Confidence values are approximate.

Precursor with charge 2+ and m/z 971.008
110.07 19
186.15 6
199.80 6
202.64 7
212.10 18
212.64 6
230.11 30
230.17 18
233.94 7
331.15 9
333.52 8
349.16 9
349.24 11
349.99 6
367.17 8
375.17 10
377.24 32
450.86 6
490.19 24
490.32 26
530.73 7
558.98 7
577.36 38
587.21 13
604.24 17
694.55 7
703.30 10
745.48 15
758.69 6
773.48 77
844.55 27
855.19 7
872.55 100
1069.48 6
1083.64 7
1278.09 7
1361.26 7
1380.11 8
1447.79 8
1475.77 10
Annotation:
y2	230.11
y3	367.17
y9	1069.48
b1	377.24
b2	490.32
b3	577.36
b5	773.48
b6	872.55
b8	1083.64
b11	1475.77
y2-H2O	212.10
y3-H2O	349.16
a1	349.24
a5	745.48
a6	844.55
PNY internal	375.17
PNYD internal	490.19
PNYDN internal	604.24
PNYDNV internal	703.30
imm(H)	110.07
tag ion	230.17
Leading candidate: [+229.1629]-FLSPVVPNYDNVHPN [very strong, 99%]
PTMs: a TMT 6/10/11-plex tag on the N-terminus | Elemental formula: C87[13C]4H134N21[15N]O25 | Calculated monoisotopic mass: 1939.9995 Da | Cleavages seen: 9 of 14 | Neutral mass: 1940.001 Da

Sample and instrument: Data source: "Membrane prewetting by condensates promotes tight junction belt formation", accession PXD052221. Source species: Canis lupus familiaris. Conditions of this sample: strain: MDCK-II. Digestion enzyme: trypsin. Run on Orbitrap Fusion Lumos.